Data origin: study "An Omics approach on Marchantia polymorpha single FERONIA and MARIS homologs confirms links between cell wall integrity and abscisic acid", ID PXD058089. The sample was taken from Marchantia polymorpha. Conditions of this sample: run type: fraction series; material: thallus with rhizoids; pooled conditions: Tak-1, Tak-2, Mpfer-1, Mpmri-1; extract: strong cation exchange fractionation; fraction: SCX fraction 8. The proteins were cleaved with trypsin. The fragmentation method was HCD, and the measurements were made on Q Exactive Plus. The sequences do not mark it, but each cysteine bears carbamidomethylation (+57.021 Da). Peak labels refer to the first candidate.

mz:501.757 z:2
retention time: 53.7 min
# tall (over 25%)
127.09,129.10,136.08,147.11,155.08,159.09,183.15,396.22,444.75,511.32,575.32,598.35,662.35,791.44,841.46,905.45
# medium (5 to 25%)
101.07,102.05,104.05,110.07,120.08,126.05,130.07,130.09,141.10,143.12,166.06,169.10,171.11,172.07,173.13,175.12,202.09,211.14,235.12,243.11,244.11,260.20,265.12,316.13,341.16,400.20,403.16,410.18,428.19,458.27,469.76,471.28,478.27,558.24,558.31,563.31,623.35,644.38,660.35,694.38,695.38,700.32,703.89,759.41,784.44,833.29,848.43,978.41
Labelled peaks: 104.05: imm. M | 127.09: a2 | 129.10: y1-H2O | 130.09: y1-NH3 | 147.11: y1 | 155.08: b2 | 159.09: imm. W | 260.20: y2 | 316.13: int. PAM(+15.99) | 341.16: b3 | 400.20: a4 | 403.16: int. SPAM(+15.99) | 410.18: b4-H2O | 428.19: b4 | 469.76: p-CH4SO^2 | 478.27: y4 | 511.32: y5-CH4SO | 575.32: y5 | 598.35: y6-CH4SO | 662.35: y6 | 784.44: y7-CH4SO | 841.46: y8-CH4SO | 848.43: y7 | 905.45: y8
Candidate sequences:
- PGWSPAM(+15.99)IK: 99%
Elemental formula: C46H71N11O12S
Intensity explained: 47%
Cleavages seen: 7 of 8
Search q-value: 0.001
Observed mass: 1001.499 Da